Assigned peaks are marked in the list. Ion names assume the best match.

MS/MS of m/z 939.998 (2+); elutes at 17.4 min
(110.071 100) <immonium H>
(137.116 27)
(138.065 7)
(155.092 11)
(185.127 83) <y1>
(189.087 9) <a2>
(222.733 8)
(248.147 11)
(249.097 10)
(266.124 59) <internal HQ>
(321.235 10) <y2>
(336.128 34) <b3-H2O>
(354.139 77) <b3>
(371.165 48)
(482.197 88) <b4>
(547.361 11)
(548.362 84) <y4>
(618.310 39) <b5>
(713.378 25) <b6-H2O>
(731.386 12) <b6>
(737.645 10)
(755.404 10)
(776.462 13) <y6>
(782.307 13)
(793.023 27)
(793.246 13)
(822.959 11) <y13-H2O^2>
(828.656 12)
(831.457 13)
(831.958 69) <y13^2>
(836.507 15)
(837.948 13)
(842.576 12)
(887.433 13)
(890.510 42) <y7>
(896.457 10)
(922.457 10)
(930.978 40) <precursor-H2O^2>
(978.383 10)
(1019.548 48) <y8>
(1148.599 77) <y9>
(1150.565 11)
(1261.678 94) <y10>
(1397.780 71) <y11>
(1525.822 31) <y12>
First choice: SEHQK[Label:13C(6)15N(2)]LEENIDNIK[Label:13C(6)15N(2)]R[Label:13C(6)15N(4)] [confident]
PTMs: a heavy SILAC label on K5, a heavy SILAC label on K14 and a heavy SILAC label on R15; Molecular formula: C59[13C]18H129N17[15N]8O28; Monoisotopic mass: 1877.9806 Da; Bonds covered: 11 of 14; Taxon: Homo sapiens

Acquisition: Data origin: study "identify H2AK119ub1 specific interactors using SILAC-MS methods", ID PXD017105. The origin of the sample is Homo sapiens. Sample details: strain: HEK293T; material: nuclear extract pull-down; extract: mononucleosome pull-down, in-gel digest; bait: H2AK119ub1 mononucleosome and unmodified H2A mononucleosome mixed. The enzyme used for digestion was trypsin. Data were collected with HCD fragmentation on Q Exactive.